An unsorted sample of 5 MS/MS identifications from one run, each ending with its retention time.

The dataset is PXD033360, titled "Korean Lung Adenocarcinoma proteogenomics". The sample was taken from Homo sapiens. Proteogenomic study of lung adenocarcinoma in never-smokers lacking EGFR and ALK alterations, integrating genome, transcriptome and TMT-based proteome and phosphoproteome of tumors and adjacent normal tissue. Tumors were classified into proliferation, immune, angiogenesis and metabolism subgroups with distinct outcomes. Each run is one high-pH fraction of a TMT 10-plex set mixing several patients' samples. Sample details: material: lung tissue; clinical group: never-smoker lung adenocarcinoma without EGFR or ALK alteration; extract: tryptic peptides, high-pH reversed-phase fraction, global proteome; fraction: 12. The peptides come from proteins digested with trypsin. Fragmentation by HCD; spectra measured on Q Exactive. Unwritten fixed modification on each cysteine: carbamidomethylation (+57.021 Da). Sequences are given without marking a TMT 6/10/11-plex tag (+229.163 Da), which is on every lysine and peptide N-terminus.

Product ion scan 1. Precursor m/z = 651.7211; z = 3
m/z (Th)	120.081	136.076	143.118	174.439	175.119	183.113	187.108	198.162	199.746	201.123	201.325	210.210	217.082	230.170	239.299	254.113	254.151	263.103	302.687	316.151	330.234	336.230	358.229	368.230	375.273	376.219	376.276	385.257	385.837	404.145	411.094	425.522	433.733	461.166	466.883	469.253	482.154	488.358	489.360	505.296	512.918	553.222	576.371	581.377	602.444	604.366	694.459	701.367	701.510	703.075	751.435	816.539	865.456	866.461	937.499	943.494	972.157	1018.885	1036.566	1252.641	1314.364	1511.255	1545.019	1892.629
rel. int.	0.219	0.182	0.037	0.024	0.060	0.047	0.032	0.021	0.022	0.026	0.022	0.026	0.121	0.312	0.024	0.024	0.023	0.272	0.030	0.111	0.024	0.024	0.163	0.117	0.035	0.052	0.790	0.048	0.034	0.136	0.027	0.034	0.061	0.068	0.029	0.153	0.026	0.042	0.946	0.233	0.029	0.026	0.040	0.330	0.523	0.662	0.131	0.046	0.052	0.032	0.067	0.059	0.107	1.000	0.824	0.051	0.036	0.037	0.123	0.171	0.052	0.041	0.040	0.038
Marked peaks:
376.276,y1 +K
489.360,y2 +I
602.444,y3 +I
701.510,y4 +V
816.539,y5 +D
358.229,b1 +Q
505.296,b2 +F
604.366,b3 +V
751.435,b4 +F
866.461,b5 +D
937.499,b6 +A
1036.566,b7 +V
1252.641,b9 +TD
330.234,a1
576.371,a3
183.113,int(VT-H2O)
201.123,int(VT)
217.082,int(TD)
263.103,int(FD)
316.151,int(VTD)
120.081,immonium F
230.170,whole tag
Sequence: QFVFDAVTDVIIK, near certain, 99%
Eluted at 169.8 min

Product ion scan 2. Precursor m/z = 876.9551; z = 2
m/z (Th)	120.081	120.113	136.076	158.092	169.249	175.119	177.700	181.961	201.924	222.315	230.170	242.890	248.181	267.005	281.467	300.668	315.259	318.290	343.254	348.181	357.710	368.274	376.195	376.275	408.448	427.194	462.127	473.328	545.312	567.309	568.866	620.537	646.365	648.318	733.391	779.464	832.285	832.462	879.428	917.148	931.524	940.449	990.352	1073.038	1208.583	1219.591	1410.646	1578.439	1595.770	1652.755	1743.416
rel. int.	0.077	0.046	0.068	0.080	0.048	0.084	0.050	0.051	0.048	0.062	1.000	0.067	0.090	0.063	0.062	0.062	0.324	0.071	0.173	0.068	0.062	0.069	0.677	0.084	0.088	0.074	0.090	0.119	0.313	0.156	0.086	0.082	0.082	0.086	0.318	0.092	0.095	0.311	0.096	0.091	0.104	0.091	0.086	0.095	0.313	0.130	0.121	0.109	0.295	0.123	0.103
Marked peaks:
175.119,y1 +R
376.195,y3 +NS
1208.583,y11
1410.646,y13 +SD
343.254,b1 +I
545.312,b3 +SD
646.365,b4 +T
733.391,b5 +S
832.462,b6 +V
931.524,b7 +V
158.092,y1-NH3
315.259,a1
230.170,whole tag
Sequence: ISDTSVVLSMDNSR, near certain, 99%
Eluted at 133.6 min

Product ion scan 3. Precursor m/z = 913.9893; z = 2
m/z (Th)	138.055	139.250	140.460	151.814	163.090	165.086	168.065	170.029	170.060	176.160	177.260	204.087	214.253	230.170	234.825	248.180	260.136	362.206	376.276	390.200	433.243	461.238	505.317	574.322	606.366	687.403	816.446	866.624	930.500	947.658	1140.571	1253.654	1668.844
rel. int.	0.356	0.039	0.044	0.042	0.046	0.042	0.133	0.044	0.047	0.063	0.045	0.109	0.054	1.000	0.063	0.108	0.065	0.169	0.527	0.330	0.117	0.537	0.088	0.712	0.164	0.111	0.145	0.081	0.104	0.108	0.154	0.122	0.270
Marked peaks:
376.276,y1 +K
505.317,y2 +E
606.366,y3 +T
1140.571,y7
1253.654,y8 +L
390.200,b1 +C
461.238,b2 +A
574.322,b3 +I
687.403,b4 +L
816.446,b5 +E
930.500,b6 +N
362.206,a1
433.243,a2
230.170,whole tag
Sequence: CAILENYQTEK, near certain, 99%
Eluted at 119.7 min

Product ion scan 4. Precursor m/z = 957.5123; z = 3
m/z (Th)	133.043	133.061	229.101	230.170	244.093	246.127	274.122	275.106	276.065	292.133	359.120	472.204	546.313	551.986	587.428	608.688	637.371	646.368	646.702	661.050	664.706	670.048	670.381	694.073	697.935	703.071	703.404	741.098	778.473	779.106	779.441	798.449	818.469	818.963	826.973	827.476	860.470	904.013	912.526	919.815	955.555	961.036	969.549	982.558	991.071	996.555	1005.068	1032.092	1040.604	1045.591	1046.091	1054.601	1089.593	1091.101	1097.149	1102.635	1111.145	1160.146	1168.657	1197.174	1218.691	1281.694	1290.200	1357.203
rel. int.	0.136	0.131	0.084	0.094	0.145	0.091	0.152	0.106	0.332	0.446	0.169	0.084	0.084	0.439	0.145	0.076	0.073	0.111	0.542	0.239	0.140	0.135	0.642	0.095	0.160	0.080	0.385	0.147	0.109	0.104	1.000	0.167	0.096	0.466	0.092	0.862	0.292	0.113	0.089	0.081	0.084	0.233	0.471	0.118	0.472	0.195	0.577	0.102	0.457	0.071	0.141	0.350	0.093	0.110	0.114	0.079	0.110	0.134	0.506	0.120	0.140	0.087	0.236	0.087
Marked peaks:
292.133,y2 +CI
587.428,b1 +K
697.935,b8 2+
827.476,b11 2+ +GSD
912.526,b13 2+ +VA
969.549,b14 2+ +N
1005.068,b15 2+ +A
1054.601,b16 2+ +V
1111.145,b17 2+ +L
1168.657,b18 2+ +D
1197.174,b19 2+ +G
1290.200,b21 2+ +AD
274.122,y2-H2O
818.469,b11-H2O 2+
818.963,b11-NH3 2+
904.013,b13-NH3 2+
961.036,b14-NH3 2+
996.555,b15-NH3 2+
1045.591,b16-H2O 2+
1046.091,b16-NH3 2+
1102.635,b17-NH3 2+
1160.146,b18-NH3 2+
1281.694,b21-NH3 2+
244.093,int(DGA)
276.065,int(DC)
359.120,int(DGAD)
133.043,immonium C(cam)
230.170,whole tag
Sequence: KPRPTRAEGSDVANAVLDGADCI, near certain, 99%
Eluted at 117.8 min

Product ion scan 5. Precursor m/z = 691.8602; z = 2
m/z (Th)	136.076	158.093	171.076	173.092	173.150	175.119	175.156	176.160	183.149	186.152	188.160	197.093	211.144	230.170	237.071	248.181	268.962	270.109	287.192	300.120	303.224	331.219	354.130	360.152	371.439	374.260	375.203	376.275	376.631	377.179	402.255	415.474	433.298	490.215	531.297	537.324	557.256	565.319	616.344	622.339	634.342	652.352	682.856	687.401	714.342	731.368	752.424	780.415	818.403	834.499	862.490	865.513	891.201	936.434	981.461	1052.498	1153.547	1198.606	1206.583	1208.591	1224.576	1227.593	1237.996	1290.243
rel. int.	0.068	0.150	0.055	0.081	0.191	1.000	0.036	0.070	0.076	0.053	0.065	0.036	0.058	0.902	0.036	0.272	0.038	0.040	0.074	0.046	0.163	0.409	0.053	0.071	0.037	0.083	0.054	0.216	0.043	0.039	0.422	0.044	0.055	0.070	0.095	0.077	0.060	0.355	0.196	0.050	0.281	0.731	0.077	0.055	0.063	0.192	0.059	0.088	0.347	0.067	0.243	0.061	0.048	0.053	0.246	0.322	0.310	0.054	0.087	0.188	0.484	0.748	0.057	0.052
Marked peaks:
175.119,y1 +R
377.179,y3 +SD
731.368,y7
818.403,y8 +S
981.461,y9 +Y
1052.498,y10 +A
331.219,b1 +T
402.255,b2 +A
565.319,b3 +Y
652.352,b4 +S
862.490,b6 +PL
1208.591,b10
158.093,y1-NH3
360.152,y3-NH3
714.342,y7-NH3
634.342,b4-H2O
303.224,a1
374.260,a2
537.324,a3
834.499,a6
682.856,parent-H2O 2+
183.149,int(PL-CO)
211.144,int(PL)
557.256,int(PLGSSD)
136.076,immonium Y
230.170,whole tag
Sequence: TAYSPLGSSDR, near certain, 99%
Eluted at 89.6 min